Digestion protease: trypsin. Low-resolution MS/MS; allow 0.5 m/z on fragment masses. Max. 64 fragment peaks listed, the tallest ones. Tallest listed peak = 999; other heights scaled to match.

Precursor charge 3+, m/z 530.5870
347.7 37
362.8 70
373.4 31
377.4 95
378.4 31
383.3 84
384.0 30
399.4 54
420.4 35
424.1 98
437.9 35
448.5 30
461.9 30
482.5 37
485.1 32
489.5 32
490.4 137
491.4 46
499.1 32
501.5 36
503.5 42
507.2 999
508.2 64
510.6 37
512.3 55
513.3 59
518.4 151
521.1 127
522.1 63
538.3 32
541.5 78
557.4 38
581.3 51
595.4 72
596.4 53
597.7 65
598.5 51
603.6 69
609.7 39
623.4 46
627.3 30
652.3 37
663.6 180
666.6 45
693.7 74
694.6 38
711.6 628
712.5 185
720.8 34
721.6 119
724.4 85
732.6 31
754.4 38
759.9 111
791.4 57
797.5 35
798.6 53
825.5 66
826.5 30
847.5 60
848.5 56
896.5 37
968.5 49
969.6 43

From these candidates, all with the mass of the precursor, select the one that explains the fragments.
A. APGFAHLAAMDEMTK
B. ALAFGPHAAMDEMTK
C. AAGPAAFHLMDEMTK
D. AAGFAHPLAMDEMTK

A, i.e. APGFAHLAAMDEMTK. The counts of b and y ions that match are 16 for A, 13 for B, 7 for C and 11 for D.

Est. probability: 99%
Identified fragments: 383.3: b8 2+ | 507.2: y14 3+ | 581.3: b6 | 623.4: y5 | 711.6: y13 2+ | 754.4: y6 | 759.9: y14 2+ | 825.5: y7 | 826.5: y7 M+1 | 896.5: y8